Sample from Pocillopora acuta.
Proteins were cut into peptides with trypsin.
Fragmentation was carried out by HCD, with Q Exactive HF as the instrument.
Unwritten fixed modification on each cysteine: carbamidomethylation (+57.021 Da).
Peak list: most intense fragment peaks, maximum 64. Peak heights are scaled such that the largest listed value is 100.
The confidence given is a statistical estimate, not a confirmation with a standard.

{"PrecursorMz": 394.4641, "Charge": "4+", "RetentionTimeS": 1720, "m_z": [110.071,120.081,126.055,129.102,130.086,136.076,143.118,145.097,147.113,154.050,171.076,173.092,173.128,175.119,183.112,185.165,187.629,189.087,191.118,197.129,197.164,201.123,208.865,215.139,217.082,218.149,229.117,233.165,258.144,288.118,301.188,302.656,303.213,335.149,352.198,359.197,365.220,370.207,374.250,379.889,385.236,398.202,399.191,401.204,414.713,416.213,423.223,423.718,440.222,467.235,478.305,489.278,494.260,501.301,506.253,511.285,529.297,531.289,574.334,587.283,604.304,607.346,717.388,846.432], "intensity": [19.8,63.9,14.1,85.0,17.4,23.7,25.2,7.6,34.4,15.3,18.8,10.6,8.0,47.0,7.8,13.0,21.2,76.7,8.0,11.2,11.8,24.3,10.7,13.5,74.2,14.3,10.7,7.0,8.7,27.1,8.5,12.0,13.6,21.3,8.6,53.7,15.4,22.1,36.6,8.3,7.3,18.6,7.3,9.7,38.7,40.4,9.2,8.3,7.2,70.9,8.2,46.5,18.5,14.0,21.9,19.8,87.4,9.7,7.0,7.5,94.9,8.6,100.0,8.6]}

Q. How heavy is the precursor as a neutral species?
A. Mass (neutral) 1573.827 Da, computed as (m/z − 1.00728) × 4.

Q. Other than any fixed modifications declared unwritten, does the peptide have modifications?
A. Nope.

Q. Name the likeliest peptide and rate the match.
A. KTADLLSELDDAKR - very strong

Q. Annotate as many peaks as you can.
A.
175.119,y1
303.213,y2
374.250,y3
187.629,y3++
489.278,y4
604.304,y5
302.656,y5++
717.388,y6
359.197,y6++
846.432,y7
423.718,y7++
467.235,y8++
301.188,b3
416.213,b4
529.297,b5
587.283,y5-NH3
414.713,y7-H2O++
398.202,b4-H2O
399.191,b4-NH3
511.285,b5-H2O
501.301,a5
145.097,TA-CO internal
173.092,TA internal
173.128,LS-CO internal
183.112,LS-H2O internal
189.087,SE-CO internal
201.123,LS internal
217.082,SE internal
229.117,DL internal
288.118,TAD internal
401.204,TADL internal